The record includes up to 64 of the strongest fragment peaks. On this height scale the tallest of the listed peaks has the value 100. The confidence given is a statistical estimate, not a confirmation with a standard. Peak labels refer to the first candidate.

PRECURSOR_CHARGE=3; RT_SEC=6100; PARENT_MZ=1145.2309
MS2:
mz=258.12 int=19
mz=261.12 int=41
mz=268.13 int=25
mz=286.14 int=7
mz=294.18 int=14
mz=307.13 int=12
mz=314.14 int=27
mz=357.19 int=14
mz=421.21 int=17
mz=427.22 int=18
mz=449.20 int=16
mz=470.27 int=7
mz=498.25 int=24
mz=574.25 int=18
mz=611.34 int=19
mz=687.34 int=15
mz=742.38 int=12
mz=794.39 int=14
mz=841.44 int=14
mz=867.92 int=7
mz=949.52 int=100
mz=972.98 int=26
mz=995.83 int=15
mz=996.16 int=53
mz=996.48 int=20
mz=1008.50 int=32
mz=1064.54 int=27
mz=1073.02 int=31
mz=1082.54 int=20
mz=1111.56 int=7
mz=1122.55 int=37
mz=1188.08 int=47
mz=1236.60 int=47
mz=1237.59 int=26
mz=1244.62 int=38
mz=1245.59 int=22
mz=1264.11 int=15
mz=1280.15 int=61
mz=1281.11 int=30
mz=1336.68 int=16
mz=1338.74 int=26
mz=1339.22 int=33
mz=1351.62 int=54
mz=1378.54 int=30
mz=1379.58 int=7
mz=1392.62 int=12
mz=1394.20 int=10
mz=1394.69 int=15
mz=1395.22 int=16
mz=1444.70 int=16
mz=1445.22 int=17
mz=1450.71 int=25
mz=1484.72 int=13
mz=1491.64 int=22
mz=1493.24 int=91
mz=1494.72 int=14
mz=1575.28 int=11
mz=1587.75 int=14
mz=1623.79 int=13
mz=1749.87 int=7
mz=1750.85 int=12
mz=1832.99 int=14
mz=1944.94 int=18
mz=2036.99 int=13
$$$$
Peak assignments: 949.52 y9 | 1064.54 y10 +D | 1236.60 y12 +GD | 1351.62 y13 +N[+0.9840] | 1450.71 y14 +V | 1587.75 y15 +H | 794.39 y15++ | 867.92 y16++ +F | 1944.94 y18 +PI | 972.98 y18++ | 1008.50 y19++ +A | 1073.02 y20++ +E | 1122.55 y21++ +V | 1188.08 y22++ +M | 1244.62 y23++ +L | 1280.15 y24++ +A | 1336.68 y25++ +I | 1394.20 y26++ +D | 1444.70 y27++ +T | 1493.24 y28++ +P | 1082.54 y30+++ +PY | 286.14 b3 +TSP | 449.20 b4 +Y | 1484.72 y28-NH3++ | 268.13 b3-H2O | 421.21 a4 | 261.12 int PY | 314.14 int PTD | 427.22 int PTDI | 498.25 int PTDIA | 574.25 int PYPTD | 611.34 int PTDIAL | 687.34 int PYPTDI
Possible identities:
1) TSPYPTDIALMVEAPIFHVN[+0.9840]GDDPEAVVHAAR, 98%
PTMs: deamidation on N20; Formula: C153H233N39O49S; Calculated monoisotopic mass: 3432.6660 Da; Precursor mass error: +1.4 ppm; Intensity explained: 64%; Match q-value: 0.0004; Protein match: 2-oxoglutarate dehydrogenase E1 component (Pden_0555, A1AZH3); Position in protein: 443-474; Taxon: Paracoccus denitrificans; Residues whose order the peaks leave open: T1-S2, P15-I16, G21-D22, P24-R32

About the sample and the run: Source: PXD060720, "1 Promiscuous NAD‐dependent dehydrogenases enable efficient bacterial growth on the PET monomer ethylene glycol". The sample was prepared from Paracoccus denitrificans SD1. The sample: material: cells. Digested with trypsin. These are HCD spectra acquired on Orbitrap Exploris 480.